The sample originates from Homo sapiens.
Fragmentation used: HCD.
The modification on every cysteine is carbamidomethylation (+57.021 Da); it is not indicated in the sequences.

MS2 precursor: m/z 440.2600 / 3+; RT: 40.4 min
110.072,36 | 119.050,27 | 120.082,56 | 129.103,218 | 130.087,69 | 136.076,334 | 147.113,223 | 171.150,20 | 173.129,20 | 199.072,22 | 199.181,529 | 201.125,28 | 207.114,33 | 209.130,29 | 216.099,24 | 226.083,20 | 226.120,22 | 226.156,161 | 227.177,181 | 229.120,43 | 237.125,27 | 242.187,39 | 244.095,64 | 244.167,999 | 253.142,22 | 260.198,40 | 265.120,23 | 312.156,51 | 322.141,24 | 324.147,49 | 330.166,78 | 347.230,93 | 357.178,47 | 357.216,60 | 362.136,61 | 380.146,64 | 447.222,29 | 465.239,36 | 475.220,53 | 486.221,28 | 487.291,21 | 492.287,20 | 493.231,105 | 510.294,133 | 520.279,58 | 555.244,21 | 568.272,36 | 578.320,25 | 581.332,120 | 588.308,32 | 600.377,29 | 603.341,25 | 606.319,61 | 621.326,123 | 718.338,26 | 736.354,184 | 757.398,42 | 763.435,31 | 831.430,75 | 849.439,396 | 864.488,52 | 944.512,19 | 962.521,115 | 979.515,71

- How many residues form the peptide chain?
  11 residues long.

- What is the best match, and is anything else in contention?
  LLIDTYIKDPK (confidence 99%)

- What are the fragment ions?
  129.103 y1-H2O, 130.087 y1-NH3, 136.076 immonium Y, 147.113 y1, 199.181 a2, 201.125 int ID-CO, 226.156 y2-H2O, 227.177 b2, 229.120 int ID, 237.125 int TY-CO, 242.187 int IK, 244.167 y2, 265.120 int TY, 312.156 int IDT-H2O, 330.166 int IDT, 357.216 int IKD, 362.136 int DTY-H2O, 380.146 int DTY, 487.291 y4, 493.231 int IDTY, 520.279 int YIKD, 578.320 b10-NH3²⁺, 600.377 y5, 603.341 y10²⁺, 763.435 y6, 864.488 y7, 979.515 y8

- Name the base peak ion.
  The peak at m/z 244.167 is assigned to y2, which represents the last 2 residues (PK), charge 1+.

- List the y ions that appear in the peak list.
  y1, y2, y4, y5, y6, y7, y8 and y10.

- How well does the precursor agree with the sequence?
  Against the calculated m/z of 440.2587, the error is +2.9 ppm.